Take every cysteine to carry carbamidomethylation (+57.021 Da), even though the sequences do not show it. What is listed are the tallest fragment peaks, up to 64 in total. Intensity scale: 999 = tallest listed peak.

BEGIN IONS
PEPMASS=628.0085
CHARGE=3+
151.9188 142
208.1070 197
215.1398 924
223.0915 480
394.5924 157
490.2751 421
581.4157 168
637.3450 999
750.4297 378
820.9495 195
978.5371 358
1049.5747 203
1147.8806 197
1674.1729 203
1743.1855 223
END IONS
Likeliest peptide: EILADSFKEVLFAFPR, very likely
Chemical formula: C90H136N20O24
Monoisotopic mass: 1881.0036 Da
Precursor mass error: +0.0 ppm
Explained intensity: 59%
Cleavages seen: 4 of 15
Protein match: Uncharacterized protein (NVIE_017060, A0A060HHA4)
Protein positions: 130-145
Organism: Nitrososphaera viennensis
Peak annotations:
y5 637.3450
a2 215.1398
y4 490.2751
y6 750.4297
y8 978.5371

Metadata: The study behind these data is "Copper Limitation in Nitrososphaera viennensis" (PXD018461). Sample organism: Nitrososphaera viennensis EN76. Sample details: strain: EN76; material: cells; treatment: copper limitation (TETA chelator); time: 13 days; extract: TRIzol protein extract. Enzyme used for proteolysis: trypsin. The peptides were measured on Q Exactive Plus. Where isotope peaks gave a fragment's charge, it was converted to its singly charged m/z.